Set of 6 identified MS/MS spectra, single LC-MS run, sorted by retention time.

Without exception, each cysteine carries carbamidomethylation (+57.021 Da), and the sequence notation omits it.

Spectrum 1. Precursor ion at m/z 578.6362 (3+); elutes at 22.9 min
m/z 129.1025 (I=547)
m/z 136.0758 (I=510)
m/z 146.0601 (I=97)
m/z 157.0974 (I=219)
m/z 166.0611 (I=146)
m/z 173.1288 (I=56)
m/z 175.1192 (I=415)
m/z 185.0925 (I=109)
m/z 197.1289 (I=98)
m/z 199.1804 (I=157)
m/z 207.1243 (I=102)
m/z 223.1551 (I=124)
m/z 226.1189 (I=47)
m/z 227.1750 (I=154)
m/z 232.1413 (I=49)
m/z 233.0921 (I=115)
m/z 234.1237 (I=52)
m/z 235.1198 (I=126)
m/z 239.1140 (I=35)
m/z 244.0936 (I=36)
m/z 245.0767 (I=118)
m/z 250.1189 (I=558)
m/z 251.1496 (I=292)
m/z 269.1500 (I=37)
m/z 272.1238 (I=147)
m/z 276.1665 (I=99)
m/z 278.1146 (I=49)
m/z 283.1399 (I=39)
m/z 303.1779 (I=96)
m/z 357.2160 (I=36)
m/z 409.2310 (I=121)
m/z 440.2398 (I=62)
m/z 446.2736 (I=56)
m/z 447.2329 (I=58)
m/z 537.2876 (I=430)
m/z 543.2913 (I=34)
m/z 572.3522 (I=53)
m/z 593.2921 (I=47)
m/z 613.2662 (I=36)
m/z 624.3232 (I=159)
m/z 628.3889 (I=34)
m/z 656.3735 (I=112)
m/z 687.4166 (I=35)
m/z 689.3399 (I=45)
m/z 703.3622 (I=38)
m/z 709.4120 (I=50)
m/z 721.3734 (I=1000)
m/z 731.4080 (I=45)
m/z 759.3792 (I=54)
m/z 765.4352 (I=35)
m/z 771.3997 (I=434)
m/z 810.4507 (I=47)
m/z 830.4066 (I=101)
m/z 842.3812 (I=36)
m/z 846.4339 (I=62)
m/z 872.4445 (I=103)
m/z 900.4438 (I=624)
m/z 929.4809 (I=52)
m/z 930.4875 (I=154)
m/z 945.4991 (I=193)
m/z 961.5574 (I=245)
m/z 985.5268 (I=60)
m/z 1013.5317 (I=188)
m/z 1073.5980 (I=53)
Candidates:
1. VRTEGIDELPSPHAGR (99%)
Peak assignments: 175.12 -> y1; 232.14 -> y2; 303.18 -> y3; 440.24 -> y4; 537.29 -> y5; 269.15 -> y5++; 624.32 -> y6; 721.37 -> y7; 689.34 -> y13++; 543.29 -> b5; 656.37 -> b6; 771.40 -> b7; 900.44 -> b8; 1013.53 -> b9; 703.36 -> y7-H2O; 945.50 -> y9-H2O; 235.12 -> b4-NH3++; 872.44 -> a8; 985.53 -> a9; 157.10 -> internal PS-CO; 185.09 -> internal PS; 245.08 -> internal DE

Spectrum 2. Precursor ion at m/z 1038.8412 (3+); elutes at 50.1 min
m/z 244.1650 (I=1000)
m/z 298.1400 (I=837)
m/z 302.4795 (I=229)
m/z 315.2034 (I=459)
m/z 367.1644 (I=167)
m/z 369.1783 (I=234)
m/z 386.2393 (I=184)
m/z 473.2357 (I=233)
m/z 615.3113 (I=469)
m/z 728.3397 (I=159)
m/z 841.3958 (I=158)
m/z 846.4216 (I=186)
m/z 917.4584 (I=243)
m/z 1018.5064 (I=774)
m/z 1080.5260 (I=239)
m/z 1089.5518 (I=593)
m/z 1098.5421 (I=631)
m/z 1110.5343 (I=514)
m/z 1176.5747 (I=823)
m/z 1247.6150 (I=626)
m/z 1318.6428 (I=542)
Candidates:
1. AAKSDAAPEASVPAEASATAAASATAETTEAAPK (90%)
Peak assignments: 244.17 -> y2; 315.20 -> y3; 386.24 -> y4; 846.42 -> y8; 917.46 -> y9; 1018.51 -> y10; 1089.55 -> y11; 1176.57 -> y12; 1247.62 -> y13; 1318.64 -> y14; 473.24 -> b5; 615.31 -> b7; 1098.54 -> b12; 1080.53 -> b12-H2O; 298.14 -> internal APE; 369.18 -> internal AAPE

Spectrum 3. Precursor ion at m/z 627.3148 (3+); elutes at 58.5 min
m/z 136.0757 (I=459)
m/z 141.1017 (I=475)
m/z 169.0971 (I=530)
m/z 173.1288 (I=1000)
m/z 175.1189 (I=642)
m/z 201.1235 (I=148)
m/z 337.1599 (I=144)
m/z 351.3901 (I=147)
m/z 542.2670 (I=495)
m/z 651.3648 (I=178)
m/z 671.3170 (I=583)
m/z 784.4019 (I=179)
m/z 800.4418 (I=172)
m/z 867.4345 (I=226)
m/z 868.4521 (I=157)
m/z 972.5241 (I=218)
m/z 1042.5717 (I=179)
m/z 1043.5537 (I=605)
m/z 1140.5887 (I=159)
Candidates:
1. EQVRPDAAQTLEYFGR (90%)
Peak assignments: 175.12 -> y1; 671.32 -> y5; 784.40 -> y6; 867.43 -> b8; 136.08 -> imm(Y)

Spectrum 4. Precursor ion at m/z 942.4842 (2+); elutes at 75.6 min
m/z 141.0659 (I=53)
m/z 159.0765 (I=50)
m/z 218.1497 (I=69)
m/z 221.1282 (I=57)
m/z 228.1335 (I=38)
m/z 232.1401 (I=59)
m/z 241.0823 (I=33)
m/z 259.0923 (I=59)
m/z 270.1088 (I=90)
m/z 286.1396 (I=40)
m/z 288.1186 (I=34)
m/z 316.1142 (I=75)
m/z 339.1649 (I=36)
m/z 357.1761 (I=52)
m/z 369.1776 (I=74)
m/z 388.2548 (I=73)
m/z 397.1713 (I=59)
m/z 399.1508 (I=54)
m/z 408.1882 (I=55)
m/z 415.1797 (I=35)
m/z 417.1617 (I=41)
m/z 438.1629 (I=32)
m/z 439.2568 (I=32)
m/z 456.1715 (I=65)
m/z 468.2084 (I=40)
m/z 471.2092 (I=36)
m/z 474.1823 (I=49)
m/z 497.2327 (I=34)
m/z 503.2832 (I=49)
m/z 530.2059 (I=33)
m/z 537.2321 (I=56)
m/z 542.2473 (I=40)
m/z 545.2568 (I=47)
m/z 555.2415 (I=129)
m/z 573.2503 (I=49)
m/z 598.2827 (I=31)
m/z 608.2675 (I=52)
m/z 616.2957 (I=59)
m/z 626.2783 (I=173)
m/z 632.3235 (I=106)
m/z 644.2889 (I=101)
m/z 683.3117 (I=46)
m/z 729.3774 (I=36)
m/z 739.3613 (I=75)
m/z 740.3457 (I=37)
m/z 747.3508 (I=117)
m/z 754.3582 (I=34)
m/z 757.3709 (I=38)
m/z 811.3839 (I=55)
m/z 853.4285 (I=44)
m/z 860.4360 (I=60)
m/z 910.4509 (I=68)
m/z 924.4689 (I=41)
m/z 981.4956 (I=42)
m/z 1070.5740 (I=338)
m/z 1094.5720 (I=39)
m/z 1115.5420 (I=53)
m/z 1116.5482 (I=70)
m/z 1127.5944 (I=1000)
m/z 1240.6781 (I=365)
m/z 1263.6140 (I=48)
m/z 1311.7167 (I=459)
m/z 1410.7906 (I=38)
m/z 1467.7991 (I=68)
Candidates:
1. GTEEGVAIGPLIDEDAVAK (99%)
Peak assignments: 218.15 -> y2; 388.25 -> y4; 503.28 -> y5; 632.32 -> y6; 747.35 -> y7; 860.44 -> y8; 1070.57 -> y10; 1127.59 -> y11; 1240.68 -> y12; 1311.72 -> y13; 1410.79 -> y14; 1467.80 -> y15; 159.08 -> b2; 288.12 -> b3; 417.16 -> b4; 474.18 -> b5; 573.25 -> b6; 644.29 -> b7; 757.37 -> b8; 141.07 -> b2-H2O; 270.11 -> b3-H2O; 399.15 -> b4-H2O; 456.17 -> b5-H2O; 555.24 -> b6-H2O; 626.28 -> b7-H2O; 739.36 -> b8-H2O; 545.26 -> a6; 616.30 -> a7; 729.38 -> a8; 228.13 -> internal GVA; 241.08 -> internal EE-H2O; 259.09 -> internal EE; 286.14 -> internal EGV; 316.11 -> internal EEG; 357.18 -> internal EGVA; 415.18 -> internal EEGV; 439.26 -> internal PLID

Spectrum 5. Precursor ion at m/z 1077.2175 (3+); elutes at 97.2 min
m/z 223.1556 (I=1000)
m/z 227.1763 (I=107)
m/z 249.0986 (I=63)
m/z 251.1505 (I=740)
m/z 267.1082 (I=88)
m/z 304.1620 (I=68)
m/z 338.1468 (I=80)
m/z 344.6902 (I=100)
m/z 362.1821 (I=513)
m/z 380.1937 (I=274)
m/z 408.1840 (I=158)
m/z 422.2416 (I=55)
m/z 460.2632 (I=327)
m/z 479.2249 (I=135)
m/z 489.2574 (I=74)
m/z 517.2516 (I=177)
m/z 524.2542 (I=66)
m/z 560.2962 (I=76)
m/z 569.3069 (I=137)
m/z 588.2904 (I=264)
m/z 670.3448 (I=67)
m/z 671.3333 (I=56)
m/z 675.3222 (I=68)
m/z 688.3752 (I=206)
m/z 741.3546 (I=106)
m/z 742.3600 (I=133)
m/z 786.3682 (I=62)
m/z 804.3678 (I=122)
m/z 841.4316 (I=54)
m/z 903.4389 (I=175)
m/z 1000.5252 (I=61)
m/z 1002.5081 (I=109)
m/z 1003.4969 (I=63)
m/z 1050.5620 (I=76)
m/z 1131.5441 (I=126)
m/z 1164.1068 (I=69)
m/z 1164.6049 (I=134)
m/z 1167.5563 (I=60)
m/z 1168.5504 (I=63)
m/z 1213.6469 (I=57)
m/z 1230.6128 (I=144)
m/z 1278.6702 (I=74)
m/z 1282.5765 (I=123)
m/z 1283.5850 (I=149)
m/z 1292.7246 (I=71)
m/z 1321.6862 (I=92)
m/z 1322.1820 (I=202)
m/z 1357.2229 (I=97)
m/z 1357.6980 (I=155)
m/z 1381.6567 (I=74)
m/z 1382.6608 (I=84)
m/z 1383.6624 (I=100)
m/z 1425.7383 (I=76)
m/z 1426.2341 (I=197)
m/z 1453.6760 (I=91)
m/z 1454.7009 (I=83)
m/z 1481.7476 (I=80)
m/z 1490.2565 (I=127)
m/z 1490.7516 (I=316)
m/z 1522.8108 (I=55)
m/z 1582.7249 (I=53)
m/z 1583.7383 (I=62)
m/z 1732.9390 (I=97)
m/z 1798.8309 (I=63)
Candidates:
1. HIEHASEVVEVGQEVTVEILEVDLDRER (99%)
Peak assignments: 304.16 -> y2; 460.26 -> y3; 688.38 -> y5; 344.69 -> y5++; 1000.53 -> y17++; 1164.11 -> y20++; 1213.65 -> y21++; 1321.69 -> y23++; 1357.22 -> y24++; 1425.74 -> y25++; 1490.26 -> y26++; 251.15 -> b2; 380.19 -> b3; 517.25 -> b4; 588.29 -> b5; 675.32 -> b6; 804.37 -> b7; 903.44 -> b8; 1002.51 -> b9; 1131.54 -> b10; 1230.61 -> b11; 1164.60 -> b21++; 1481.75 -> y26-NH3++; 362.18 -> b3-H2O; 786.37 -> b7-H2O; 223.16 -> a2; 489.26 -> a4; 560.30 -> a5; 227.18 -> internal IL; 249.10 -> internal EH-H2O; 267.11 -> internal EH; 338.15 -> internal EHA; 1322.18 -> y23++ isotope; 1426.23 -> y25++ isotope; 1490.75 -> y26++ isotope

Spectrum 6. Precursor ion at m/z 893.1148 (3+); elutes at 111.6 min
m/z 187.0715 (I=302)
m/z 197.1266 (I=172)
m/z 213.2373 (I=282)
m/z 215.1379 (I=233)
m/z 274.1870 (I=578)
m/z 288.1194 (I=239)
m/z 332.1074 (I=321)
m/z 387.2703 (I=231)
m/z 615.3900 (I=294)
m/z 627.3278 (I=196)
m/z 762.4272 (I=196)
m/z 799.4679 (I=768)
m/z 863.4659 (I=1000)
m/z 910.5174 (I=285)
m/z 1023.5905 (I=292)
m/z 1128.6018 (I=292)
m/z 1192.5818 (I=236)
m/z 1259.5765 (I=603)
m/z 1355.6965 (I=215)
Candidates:
1. FGPPIRLEITDDMDDVTM(ox)DLLVR (90%)
Peak assignments: 274.19 -> y2; 387.27 -> y3; 615.39 -> y5; 762.43 -> y6; 863.47 -> y7; 1192.58 -> y10; 910.52 -> b8; 1023.59 -> b9; 799.47 -> y7-CH4SO; 197.13 -> internal IT-H2O; 215.14 -> internal IT; 332.11 -> internal TDD

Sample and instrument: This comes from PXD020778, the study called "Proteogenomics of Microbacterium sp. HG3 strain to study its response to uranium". Sample source (organism): Microbacterium sp. Protease for the digest: trypsin. Which instrument? Q Exactive HF.